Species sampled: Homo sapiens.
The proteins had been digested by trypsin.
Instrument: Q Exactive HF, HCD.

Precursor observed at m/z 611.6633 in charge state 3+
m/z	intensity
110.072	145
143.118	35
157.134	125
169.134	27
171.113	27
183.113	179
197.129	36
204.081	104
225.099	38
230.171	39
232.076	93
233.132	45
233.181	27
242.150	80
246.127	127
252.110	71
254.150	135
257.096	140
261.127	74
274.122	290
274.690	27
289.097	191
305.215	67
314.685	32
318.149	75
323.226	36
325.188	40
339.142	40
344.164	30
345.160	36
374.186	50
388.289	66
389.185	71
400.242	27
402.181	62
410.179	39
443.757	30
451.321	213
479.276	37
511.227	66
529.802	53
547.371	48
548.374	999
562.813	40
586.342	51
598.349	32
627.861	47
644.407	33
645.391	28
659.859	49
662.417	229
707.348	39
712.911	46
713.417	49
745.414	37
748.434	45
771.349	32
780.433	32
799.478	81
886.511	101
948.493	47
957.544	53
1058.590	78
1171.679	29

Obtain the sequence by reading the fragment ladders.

For precursor m/z 611.6633 and charge 3+: neutral mass 1831.968 Da.

Beginning at water plus a proton (19.018), read the y ions from the C-terminus:
y1 451.321: +432.303 = K(+304.21)
y2 548.374: +97.053 = P
y3 662.417: +114.043 = N
y4 799.478: +137.061 = H
y5 886.511: +87.033 = S
y6 957.544: +71.033 = A
y7 1058.590: +101.046 = T
y8 1171.679: +113.089 = L/I
Step from the last y ion to MH+: 661.30 = an open gap

The b ions, taken from the N-terminus, build up from a proton (1.007):
b2 274.122: +273.115 = a mass that would fit C(+57.02) + L/I, or S + W
b3 345.160: +71.038 = A
b4 402.181: +57.021 = G

The complement of y 1171.679 lies 260.12 from b 402.181: a mass that would fit L/I + M(+15.99), or P + Y

Putting the steps together: (273.115 Da)AG(260.12 Da)LTASHNPK[+304.2071]. This is not a full sequence. Each L may be isoleucine.

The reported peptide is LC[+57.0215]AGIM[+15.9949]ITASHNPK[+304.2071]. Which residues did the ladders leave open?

LC[+57.0215] accounts for the 273.115 gap (calc. 273.115).
IM[+15.9949] accounts for the 260.12 gap (calc. 260.119).
Peptide mass: 1831.961 Da (calculated).

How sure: 99%
Explained peaks: y1 at 451.321, y2 at 548.374, y2 2+ at 274.690, y3 at 662.417, y4 at 799.478, y4 2+ at 400.242, y5 at 886.511, y5 2+ at 443.757, y6 at 957.544, y6 2+ at 479.276, y7 at 1058.590, y7 2+ at 529.802, y8 at 1171.679, y8 2+ at 586.342, y9 2+ at 659.859, y12 2+ at 780.433, b2 at 274.122, b3 at 345.160, b4 at 402.181, y3-H2O at 644.407, y3-NH3 at 645.391, y9-CH4SO 2+ at 627.861, y12-CH4SO 2+ at 748.434, a2 at 246.127, a4 at 374.186, internal GI-CO at 143.118, internal GI at 171.113, internal C[+57.0215]A-CO at 204.081, internal SH at 225.099, internal C[+57.0215]A at 232.076, internal IM[+15.9949]-CO at 233.132, internal AGI at 242.150, internal HN at 252.110, internal IM[+15.9949] at 261.127, internal C[+57.0215]AG at 289.097, internal GIM[+15.9949] at 318.149, internal SHN at 339.142, internal AGIM[+15.9949] at 389.185, internal ASHN at 410.179, H immonium at 110.072, intact tag at 305.215